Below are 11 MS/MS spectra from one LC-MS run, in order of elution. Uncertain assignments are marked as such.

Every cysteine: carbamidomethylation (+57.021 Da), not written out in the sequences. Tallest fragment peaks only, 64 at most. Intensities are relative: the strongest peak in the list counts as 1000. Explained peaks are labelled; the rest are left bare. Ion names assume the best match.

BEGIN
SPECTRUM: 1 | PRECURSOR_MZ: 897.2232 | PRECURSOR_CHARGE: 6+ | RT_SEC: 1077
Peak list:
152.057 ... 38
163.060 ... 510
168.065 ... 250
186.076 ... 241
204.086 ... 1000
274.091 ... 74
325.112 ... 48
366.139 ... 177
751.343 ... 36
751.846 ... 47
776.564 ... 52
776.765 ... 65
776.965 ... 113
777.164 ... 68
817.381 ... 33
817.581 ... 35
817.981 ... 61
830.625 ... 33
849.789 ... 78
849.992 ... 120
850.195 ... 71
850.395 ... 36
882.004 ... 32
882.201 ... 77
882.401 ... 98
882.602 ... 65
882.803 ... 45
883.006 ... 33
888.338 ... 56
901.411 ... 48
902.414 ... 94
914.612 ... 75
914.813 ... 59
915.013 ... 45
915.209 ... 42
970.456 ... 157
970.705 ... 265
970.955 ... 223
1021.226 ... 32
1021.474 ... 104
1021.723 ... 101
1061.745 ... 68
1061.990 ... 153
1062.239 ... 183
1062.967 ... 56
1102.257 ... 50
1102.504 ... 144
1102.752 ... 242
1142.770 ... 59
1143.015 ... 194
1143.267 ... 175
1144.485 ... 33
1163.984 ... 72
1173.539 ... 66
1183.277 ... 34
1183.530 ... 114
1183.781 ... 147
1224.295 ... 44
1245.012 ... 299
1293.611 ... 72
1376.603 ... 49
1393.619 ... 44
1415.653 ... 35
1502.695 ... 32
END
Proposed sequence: not identified

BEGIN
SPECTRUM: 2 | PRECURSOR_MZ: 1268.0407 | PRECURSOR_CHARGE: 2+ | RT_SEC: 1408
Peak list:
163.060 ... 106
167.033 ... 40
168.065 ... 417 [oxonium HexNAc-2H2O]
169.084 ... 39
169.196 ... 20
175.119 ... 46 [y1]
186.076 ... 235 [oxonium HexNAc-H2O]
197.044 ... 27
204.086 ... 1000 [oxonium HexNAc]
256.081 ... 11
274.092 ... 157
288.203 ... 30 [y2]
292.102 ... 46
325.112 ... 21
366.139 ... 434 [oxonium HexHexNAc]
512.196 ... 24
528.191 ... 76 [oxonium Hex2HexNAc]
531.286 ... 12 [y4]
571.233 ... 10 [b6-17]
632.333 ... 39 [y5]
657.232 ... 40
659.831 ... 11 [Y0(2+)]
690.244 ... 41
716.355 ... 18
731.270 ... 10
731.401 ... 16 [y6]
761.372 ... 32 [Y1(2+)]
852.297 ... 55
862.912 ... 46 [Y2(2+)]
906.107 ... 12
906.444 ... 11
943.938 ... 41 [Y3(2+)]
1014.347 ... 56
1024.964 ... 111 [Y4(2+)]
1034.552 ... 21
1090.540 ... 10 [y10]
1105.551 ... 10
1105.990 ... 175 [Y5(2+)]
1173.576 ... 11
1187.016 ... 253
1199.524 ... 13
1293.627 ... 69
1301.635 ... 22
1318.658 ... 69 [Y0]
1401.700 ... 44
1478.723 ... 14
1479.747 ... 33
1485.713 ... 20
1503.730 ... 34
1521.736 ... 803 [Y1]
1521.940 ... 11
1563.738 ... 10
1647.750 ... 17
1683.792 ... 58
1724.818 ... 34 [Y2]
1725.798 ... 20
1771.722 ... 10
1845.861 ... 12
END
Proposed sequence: IDSTGNVTNELR plus an N-glycan near 1216 Da; its composition is open
Confidence in the match: 0.90
Alternatives: none

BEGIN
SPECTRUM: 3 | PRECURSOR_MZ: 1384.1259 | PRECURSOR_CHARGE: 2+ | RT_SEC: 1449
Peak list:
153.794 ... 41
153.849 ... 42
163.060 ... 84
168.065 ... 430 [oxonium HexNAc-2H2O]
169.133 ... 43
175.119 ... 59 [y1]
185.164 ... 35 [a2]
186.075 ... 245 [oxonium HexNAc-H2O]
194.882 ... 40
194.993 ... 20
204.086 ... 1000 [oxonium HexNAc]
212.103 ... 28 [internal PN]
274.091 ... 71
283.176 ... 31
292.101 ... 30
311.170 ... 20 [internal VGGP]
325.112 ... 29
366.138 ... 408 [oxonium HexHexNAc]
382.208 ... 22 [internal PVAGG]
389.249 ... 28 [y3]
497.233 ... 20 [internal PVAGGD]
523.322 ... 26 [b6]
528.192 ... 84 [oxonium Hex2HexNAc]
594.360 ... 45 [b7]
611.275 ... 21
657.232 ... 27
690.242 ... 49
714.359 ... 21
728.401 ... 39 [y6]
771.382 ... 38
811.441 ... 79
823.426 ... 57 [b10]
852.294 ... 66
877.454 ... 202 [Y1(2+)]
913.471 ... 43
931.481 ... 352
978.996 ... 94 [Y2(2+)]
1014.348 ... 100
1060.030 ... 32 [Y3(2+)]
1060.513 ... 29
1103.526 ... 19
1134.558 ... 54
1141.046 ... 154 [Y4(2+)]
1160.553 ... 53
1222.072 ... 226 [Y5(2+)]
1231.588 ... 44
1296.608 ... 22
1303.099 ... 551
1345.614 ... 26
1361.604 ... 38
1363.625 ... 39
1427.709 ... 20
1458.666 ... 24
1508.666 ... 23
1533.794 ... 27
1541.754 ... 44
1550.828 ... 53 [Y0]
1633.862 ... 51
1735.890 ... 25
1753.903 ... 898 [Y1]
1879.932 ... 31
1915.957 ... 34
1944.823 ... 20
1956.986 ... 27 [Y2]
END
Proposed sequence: LVGGPVAGGDPNQTIR carrying about 1216 Da of N-glycan of unsettled composition
Confidence in the match: 0.90
Alternatives: none

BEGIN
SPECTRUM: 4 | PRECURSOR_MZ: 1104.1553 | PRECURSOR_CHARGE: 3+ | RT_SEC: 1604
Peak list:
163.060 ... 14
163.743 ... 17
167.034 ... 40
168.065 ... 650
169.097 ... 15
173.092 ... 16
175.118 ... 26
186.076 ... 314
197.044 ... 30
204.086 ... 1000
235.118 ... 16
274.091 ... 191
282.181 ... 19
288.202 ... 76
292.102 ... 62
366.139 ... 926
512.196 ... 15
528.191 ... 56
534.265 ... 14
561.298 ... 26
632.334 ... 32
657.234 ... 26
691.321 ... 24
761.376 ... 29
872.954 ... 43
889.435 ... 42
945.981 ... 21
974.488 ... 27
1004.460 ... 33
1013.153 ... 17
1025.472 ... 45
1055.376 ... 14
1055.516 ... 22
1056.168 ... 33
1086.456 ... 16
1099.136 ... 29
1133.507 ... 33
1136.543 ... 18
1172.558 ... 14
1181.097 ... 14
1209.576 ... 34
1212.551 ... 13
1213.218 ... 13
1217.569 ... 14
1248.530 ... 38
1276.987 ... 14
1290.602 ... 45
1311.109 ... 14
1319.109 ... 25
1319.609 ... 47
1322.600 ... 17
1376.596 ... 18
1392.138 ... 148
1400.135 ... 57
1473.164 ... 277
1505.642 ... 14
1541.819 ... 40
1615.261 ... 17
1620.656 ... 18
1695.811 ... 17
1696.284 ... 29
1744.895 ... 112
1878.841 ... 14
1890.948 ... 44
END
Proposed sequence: unknown

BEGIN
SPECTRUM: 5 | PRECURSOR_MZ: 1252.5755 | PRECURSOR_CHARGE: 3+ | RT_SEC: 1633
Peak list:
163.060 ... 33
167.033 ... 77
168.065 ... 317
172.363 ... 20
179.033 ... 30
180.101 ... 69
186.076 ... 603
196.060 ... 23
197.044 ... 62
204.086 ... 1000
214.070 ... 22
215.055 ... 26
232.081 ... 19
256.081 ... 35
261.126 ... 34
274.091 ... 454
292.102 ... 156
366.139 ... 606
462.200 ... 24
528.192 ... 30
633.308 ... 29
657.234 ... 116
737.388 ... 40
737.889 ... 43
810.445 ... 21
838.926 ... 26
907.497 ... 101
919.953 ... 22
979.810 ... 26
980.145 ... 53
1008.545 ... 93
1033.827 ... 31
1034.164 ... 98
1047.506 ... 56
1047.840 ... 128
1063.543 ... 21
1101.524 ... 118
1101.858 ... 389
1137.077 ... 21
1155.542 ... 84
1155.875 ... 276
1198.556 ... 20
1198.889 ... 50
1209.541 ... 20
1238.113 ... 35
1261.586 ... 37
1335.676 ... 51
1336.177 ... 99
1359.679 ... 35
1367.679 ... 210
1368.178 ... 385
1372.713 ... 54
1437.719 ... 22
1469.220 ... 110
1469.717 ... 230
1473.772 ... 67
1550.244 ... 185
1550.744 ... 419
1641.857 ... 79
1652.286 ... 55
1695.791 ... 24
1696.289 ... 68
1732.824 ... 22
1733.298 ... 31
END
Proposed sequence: no confident match

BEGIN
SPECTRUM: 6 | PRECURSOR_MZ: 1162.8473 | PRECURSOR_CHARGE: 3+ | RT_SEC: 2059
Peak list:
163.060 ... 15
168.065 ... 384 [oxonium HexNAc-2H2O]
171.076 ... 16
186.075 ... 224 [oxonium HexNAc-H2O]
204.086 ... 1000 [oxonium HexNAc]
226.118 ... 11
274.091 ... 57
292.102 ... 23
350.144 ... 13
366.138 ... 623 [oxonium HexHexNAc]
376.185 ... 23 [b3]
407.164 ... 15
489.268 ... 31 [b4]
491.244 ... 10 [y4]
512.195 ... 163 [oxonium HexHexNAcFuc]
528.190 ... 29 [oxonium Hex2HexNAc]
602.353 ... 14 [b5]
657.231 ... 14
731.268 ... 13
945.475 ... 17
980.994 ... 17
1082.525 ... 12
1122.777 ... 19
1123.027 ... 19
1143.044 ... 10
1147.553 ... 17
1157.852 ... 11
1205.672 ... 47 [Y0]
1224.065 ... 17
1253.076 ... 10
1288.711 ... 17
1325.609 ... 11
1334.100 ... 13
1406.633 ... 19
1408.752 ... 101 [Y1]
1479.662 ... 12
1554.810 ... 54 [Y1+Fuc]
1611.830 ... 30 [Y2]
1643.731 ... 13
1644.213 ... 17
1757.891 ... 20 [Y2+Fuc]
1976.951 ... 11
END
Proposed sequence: LDFIILNETK carrying about 2280 Da of N-glycan of unsettled composition, taking the precursor as the M+1 isotope peak
Confidence in the match: 0.90
Alternatives: none

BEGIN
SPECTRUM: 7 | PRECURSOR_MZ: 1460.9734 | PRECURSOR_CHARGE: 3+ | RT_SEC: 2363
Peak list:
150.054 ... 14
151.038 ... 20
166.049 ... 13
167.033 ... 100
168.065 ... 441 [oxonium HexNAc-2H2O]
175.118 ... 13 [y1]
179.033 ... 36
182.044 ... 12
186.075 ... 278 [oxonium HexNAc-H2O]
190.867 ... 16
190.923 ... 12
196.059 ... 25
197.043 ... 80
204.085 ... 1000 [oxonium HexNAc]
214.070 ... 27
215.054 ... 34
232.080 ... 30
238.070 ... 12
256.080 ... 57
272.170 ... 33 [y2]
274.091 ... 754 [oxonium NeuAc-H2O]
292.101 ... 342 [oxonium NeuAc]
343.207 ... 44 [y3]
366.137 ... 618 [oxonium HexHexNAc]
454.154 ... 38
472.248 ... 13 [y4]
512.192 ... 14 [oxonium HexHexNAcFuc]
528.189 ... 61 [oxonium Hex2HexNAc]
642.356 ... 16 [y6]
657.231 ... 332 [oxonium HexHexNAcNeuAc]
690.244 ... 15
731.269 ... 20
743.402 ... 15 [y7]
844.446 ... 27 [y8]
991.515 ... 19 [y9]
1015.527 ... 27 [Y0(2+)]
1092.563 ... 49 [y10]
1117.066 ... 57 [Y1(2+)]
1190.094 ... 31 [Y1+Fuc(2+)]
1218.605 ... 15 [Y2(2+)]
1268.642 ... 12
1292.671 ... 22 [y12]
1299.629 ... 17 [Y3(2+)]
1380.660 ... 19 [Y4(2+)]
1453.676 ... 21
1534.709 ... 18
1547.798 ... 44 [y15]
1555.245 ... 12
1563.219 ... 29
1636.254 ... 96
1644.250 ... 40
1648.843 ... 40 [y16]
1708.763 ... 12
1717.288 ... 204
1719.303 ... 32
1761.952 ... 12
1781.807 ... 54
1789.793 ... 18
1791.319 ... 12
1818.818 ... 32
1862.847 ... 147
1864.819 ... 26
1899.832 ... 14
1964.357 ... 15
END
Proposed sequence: GPN[+2350.8304]LTSPASITFTTGLEAPR
Confidence in the match: 0.90
Alternatives: none
Precursor error: +4.6 ppm; Bonds covered: 12 of 19; Order not fixed by the main ion series: G1-L4, S6-A8, S9-I10, G15-L16

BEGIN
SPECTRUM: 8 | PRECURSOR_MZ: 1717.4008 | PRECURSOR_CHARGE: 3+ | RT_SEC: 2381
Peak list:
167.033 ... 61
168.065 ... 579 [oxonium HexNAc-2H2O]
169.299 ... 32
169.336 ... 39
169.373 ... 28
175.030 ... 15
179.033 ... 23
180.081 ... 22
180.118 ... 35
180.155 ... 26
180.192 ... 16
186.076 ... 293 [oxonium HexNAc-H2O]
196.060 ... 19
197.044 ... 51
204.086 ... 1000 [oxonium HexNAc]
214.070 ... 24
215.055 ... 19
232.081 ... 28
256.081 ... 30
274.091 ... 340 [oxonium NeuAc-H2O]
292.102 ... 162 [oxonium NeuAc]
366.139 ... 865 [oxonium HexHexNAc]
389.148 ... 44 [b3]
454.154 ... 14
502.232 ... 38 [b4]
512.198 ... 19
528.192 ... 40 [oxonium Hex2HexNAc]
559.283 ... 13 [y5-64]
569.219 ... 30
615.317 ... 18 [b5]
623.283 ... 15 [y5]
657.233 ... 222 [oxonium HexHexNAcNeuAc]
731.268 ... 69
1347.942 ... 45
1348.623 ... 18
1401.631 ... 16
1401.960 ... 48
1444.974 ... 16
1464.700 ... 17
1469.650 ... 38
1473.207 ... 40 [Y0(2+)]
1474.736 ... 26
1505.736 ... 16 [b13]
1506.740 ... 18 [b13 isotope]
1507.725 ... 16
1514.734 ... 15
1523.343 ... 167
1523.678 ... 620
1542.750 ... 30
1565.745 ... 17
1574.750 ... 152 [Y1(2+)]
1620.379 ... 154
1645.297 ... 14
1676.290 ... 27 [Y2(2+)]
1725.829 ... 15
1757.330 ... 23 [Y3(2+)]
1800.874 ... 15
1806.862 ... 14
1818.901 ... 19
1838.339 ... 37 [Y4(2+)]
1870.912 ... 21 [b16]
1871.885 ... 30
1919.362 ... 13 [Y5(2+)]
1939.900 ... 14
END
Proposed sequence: ICDLLVANNHFAHFFAPQNLTNM[+15.9949]NK carrying about 2205 Da of N-glycan of unsettled composition
Confidence in the match: 0.90
Alternatives: none

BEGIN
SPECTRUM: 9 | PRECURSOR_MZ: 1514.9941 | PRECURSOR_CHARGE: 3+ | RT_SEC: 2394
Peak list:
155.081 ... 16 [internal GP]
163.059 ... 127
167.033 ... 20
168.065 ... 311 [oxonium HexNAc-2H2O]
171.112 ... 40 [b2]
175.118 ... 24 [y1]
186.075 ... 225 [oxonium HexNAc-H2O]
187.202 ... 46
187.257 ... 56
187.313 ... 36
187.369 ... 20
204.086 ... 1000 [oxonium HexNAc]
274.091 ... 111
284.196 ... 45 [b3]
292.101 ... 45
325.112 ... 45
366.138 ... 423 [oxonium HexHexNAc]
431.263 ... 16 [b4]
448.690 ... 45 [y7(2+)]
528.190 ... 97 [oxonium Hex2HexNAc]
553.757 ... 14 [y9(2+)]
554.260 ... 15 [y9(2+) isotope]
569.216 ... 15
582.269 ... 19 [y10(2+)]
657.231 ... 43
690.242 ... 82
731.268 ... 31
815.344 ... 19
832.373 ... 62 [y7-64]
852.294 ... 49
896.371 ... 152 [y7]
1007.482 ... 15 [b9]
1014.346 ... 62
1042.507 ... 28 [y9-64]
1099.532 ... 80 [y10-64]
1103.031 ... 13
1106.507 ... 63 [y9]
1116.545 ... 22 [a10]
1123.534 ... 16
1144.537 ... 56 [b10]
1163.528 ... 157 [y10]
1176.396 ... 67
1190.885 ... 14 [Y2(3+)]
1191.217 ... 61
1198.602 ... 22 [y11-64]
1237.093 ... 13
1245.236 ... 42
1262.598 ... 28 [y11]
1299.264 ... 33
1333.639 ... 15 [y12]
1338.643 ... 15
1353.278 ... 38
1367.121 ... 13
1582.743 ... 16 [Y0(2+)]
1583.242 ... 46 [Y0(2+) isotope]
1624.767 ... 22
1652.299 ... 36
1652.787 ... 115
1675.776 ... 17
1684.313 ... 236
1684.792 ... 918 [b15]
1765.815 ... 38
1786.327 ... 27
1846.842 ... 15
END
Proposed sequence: AVIFFGDQEHPNVTEFAVGPLPGPCYM[+15.9949]R, glycosylated (about 1378 Da of glycan, composition uncertain)
Confidence in the match: 0.90
Alternatives: none

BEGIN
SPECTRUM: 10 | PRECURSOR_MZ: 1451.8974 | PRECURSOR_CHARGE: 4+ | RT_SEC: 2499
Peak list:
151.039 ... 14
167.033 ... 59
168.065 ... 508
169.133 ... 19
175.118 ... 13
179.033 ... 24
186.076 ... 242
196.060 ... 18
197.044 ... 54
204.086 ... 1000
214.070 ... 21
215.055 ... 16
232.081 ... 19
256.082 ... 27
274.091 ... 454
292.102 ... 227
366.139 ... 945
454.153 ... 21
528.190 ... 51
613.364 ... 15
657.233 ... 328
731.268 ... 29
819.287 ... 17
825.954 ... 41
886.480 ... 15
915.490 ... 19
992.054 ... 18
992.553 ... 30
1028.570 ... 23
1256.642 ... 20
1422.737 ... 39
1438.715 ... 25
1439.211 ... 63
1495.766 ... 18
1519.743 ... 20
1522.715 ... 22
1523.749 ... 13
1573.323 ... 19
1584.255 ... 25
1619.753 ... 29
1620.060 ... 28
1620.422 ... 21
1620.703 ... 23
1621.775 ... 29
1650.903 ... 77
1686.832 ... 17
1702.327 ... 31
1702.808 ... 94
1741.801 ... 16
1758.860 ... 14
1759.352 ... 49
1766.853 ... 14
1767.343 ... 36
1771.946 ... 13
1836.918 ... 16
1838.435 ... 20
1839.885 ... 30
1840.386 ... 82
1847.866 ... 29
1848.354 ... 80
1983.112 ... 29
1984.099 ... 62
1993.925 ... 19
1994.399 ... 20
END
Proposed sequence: unknown

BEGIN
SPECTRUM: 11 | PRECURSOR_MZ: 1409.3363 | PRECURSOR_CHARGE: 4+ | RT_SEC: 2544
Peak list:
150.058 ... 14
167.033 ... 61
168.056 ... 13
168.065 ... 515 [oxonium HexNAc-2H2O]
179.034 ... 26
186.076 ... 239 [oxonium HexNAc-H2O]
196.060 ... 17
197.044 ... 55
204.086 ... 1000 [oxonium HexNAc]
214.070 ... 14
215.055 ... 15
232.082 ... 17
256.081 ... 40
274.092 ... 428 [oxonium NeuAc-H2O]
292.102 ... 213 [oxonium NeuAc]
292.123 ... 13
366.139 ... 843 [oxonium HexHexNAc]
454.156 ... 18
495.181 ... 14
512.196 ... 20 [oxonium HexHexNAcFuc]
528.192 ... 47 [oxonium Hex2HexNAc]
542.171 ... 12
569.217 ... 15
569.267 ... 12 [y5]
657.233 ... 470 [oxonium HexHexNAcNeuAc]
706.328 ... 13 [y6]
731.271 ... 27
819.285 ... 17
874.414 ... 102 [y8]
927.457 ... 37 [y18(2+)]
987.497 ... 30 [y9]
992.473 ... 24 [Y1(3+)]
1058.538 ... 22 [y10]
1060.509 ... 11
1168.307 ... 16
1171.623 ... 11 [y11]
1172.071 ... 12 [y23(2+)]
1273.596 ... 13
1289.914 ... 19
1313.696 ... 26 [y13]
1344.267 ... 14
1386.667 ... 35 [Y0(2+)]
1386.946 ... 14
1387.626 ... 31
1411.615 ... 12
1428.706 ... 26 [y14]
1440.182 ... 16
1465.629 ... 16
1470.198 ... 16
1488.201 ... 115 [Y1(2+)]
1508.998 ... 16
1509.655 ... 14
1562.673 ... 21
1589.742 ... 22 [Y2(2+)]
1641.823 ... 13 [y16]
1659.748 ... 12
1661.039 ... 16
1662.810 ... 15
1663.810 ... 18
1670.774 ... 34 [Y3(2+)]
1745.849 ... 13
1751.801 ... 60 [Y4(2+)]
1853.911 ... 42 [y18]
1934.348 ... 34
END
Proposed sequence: NISDGFDGIPDNVDAALALPAHSYSGR with an N-glycan of about 2862 Da, composition not settled
Confidence in the match: 0.90
Alternatives: none

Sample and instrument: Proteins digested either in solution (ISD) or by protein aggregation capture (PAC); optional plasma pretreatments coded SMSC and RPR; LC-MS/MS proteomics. Protease used: trypsin. The data were collected using HCD fragmentation.